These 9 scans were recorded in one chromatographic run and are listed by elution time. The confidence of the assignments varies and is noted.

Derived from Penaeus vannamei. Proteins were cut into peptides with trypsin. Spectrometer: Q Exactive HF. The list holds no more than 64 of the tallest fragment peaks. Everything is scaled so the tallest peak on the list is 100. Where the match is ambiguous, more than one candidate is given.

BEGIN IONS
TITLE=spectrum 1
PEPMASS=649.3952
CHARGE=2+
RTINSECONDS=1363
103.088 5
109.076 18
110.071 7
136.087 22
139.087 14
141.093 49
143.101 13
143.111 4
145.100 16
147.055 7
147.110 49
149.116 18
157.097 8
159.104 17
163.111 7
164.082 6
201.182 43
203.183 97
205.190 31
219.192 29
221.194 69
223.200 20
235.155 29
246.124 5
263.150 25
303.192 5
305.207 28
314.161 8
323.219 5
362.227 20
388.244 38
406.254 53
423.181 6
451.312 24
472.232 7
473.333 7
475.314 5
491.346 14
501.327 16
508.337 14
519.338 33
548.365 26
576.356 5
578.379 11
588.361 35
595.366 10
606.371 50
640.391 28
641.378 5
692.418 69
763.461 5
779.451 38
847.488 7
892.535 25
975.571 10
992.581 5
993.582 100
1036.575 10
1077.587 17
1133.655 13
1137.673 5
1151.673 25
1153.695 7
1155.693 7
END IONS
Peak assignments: 451.312 is y1 +K(itraq8) | 508.337 is y2 +G | 692.418 is y4 +SP | 779.451 is y5 +S | 892.535 is y6 +I | 406.254 is b1 +(itraq8)-T | 519.338 is b2 +I | 606.371 is b3 +S | 847.488 is b6 +SPG | 501.327 is b2-H2O | 588.361 is b3-H2O | 491.346 is a2 | 578.379 is a3 | 640.391 is precursor-H2O^2
Best match: (itraq8)-TISSPGK(itraq8)
Chance of being right: 0.30
Could also be: (itraq8)-TISPSGK(itraq8), probability 0.30

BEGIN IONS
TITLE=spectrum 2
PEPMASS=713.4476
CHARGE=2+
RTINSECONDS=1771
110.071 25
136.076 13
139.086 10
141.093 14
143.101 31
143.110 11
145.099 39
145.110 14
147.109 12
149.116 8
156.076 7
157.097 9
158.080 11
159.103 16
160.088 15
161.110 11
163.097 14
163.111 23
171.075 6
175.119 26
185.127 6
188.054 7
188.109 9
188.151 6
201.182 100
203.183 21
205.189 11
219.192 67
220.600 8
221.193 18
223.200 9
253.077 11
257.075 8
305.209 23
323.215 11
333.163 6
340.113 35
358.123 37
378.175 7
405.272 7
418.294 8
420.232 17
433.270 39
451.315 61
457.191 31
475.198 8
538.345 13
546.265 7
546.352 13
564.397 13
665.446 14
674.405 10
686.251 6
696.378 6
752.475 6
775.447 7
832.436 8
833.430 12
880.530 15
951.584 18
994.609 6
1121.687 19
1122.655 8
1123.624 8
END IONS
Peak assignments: 451.315 is y1 +K(itraq8) | 538.345 is y2 +S | 752.475 is y4 +TL | 880.530 is y5 +Q | 433.270 is b1 +(itraq8)-Q | 546.352 is b2 +L | 674.405 is b3 +Q | 775.447 is b4 +T | 405.272 is a1 | 305.209 is tag ion
Best match: (itraq8)-QLQTLSK(itraq8)
Chance of being right: 0.75

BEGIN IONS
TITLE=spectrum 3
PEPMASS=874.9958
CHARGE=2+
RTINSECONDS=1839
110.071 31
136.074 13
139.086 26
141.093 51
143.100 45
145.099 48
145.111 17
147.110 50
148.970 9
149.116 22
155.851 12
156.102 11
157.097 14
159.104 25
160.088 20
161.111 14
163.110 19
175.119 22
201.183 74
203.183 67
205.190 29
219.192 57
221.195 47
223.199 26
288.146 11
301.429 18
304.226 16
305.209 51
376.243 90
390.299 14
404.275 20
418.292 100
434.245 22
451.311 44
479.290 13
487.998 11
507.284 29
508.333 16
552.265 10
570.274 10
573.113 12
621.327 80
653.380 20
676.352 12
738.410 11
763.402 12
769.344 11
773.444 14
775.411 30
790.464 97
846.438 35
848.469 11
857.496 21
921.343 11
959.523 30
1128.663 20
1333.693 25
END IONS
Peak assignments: 451.311 is y1 +K(itraq8) | 508.333 is y2 +G | 790.464 is y5 +PGQ | 1128.663 is y9 | 376.243 is b1 +(itraq8)-A | 507.284 is b2 +M | 621.327 is b3 +N | 775.411 is b5 +PG | 846.438 is b6 +A | 959.523 is b7 +L | 773.444 is y5-NH3 | 479.290 is a2 | 305.209 is tag ion
Best match: (itraq8)-AMNPGALPGQGK(itraq8)
Chance of being right: 0.90
Explained intensity: 33%
Protein match: Neutral ceramidase (C7M84_015850, A0A423U9J7)

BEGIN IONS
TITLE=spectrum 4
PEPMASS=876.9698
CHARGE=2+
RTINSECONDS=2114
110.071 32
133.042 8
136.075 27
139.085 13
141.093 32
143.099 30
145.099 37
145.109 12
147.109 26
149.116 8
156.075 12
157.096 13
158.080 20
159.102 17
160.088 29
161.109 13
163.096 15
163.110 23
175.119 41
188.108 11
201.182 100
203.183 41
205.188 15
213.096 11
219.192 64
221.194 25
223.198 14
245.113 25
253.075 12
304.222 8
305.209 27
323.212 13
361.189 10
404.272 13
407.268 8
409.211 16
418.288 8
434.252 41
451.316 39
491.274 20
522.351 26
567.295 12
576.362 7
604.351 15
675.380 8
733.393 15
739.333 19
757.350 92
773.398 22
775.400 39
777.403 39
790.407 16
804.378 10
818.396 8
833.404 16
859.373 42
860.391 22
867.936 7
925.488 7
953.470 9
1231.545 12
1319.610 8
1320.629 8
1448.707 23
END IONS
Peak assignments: 451.316 is y1 +K(itraq8) | 522.351 is y2 +A | 434.252 is b1 +(itraq8)-E | 491.274 is b2 +G | 604.351 is b3 +L | 733.393 is b4 +E | 790.407 is b5 +G | 953.470 is b6 +Y | 576.362 is a3 | 925.488 is a6 | 136.075 is Imm-Y | 305.209 is tag ion
Best match: (itraq8)-EGLEGYYDAK(itraq8)
Chance of being right: 0.85
Explained intensity: 18%
Protein match: 2',5'-phosphodiesterase 12 (C7M84_000283, A0A3R7PS87)

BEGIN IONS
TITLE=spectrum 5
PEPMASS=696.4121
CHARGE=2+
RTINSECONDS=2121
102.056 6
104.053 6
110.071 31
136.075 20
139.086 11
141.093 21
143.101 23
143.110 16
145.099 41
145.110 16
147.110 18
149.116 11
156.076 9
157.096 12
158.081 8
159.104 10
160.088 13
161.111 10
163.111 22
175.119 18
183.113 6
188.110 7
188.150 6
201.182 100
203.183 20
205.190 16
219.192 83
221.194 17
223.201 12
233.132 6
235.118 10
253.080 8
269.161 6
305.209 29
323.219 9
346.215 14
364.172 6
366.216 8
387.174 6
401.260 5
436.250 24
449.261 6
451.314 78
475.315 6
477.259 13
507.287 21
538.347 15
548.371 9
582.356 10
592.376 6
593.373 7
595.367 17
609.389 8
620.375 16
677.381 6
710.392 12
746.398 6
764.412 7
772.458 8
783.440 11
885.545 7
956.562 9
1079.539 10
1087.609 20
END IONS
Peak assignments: 451.314 is y1 +K(itraq8) | 538.347 is y2 +S | 609.389 is y3 +A | 772.458 is y4 +Y | 885.545 is y5 +L | 956.562 is y6 +A | 436.250 is b1 +(itraq8)-M | 507.287 is b2 +A | 620.375 is b3 +L | 783.440 is b4 +Y | 592.376 is a3 | 104.053 is Imm-M | 136.075 is Imm-Y | 305.209 is tag ion
Best match: (itraq8)-MALYASK(itraq8)
Chance of being right: 0.80

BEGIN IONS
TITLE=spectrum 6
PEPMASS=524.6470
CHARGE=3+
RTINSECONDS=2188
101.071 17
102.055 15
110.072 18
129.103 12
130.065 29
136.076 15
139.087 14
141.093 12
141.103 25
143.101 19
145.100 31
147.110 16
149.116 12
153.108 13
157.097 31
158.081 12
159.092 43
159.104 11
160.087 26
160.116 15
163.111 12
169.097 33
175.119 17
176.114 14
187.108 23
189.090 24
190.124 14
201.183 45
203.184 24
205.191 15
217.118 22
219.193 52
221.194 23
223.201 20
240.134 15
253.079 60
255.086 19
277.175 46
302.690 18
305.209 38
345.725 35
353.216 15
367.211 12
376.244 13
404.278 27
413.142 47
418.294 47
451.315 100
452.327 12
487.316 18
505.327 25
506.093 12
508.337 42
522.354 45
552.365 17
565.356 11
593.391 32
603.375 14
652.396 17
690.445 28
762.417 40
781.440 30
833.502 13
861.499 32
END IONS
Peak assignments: 451.315 is y1 +K(itraq8) | 522.354 is y2 +A | 593.391 is y3 +A | 690.445 is y4 +P | 345.725 is y4^2 | 418.294 is b1 +(itraq8)-L | 505.327 is b2 +S | 652.396 is b3 +F | 781.440 is b4 +E | 487.316 is b2-H2O | 240.134 is internal PAA | 102.055 is Imm-E | 305.209 is tag ion
Best match: (itraq8)-LSFETPAAK(itraq8)
Chance of being right: 0.99
Explained intensity: 28%
Protein match: Nucleolar and coiled-body phosphoprotein 1 (C7M84_018685, A0A423SGR0)

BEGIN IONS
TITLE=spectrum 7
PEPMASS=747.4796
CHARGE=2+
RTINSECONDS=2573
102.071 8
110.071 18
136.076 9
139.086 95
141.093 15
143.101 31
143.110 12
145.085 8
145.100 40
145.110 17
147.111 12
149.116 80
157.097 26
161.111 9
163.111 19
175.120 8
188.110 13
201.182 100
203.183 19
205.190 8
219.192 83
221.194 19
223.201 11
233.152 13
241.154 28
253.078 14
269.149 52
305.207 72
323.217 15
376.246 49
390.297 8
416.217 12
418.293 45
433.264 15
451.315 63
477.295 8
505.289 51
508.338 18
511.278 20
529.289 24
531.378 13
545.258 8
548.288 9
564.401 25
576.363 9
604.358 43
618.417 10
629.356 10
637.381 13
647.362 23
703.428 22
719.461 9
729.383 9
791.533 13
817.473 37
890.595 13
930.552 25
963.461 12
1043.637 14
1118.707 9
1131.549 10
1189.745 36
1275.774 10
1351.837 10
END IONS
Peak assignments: 451.315 is y1 +K(itraq8) | 564.401 is y2 +I | 791.533 is y4 +QV | 890.595 is y5 +V | 1118.707 is y7 +EV | 376.246 is b1 +(itraq8)-A | 505.289 is b2 +E | 604.358 is b3 +V | 703.428 is b4 +V | 930.552 is b6 +QV | 1043.637 is b7 +I | 477.295 is a2 | 576.363 is a3
Best match: (itraq8)-AEVVQVIK(itraq8)
Chance of being right: 0.75

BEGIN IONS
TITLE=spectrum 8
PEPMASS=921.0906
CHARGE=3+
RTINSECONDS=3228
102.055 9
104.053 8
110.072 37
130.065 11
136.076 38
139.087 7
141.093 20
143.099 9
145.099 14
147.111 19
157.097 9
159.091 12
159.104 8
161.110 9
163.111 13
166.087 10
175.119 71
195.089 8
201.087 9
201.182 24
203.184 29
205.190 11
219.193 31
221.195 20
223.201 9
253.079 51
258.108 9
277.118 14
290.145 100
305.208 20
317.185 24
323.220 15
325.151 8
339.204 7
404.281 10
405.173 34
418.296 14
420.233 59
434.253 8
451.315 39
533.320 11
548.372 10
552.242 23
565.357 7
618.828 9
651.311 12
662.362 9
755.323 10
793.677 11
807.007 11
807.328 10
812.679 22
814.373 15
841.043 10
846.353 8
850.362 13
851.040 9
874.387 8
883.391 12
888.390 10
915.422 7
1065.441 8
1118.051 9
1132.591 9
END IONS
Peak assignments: nothing assigned
Best match: no peptide assigned

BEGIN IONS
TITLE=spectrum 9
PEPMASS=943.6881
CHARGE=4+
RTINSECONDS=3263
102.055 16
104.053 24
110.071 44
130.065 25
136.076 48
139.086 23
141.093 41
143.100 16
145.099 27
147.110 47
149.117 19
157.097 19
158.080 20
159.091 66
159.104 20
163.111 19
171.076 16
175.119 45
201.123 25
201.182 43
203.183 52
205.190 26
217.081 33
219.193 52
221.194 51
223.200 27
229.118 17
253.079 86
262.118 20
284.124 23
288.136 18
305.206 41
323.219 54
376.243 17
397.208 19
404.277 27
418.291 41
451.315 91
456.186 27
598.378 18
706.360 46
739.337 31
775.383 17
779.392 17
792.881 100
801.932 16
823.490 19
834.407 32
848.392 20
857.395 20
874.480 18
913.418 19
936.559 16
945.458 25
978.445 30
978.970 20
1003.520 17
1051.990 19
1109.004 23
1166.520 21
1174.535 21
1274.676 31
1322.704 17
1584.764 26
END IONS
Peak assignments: nothing assigned
Best match: none found